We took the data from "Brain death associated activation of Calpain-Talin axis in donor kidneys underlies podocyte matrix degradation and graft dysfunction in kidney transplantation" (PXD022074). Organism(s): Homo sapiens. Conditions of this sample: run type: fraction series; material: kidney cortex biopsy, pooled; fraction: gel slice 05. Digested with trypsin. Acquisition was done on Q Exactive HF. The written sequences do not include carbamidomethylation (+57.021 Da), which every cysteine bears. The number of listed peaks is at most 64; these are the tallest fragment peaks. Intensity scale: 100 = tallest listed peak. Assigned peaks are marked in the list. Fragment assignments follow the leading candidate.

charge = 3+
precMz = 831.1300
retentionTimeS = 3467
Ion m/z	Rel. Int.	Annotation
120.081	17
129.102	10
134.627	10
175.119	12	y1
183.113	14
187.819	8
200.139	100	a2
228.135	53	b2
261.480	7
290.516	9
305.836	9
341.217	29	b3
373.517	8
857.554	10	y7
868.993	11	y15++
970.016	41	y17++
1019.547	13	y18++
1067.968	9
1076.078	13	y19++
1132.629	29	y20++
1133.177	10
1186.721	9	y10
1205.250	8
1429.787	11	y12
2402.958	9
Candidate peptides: {"NILLVSDGHLQDESLTLQLVKR": "90%"}
Molecular formula: C109H187N31O35
Monoisotopic mass: 2490.3806 Da
Precursor mass error: -5.0 ppm
Share of listed intensity explained: 72%
Bond coverage: 9 of 21
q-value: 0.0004
Observed mass: 2490.368 Da
Order taken from the database: N1-I2, S6-D7, G8-L10, Q11-D12, E13-L15, T16-K21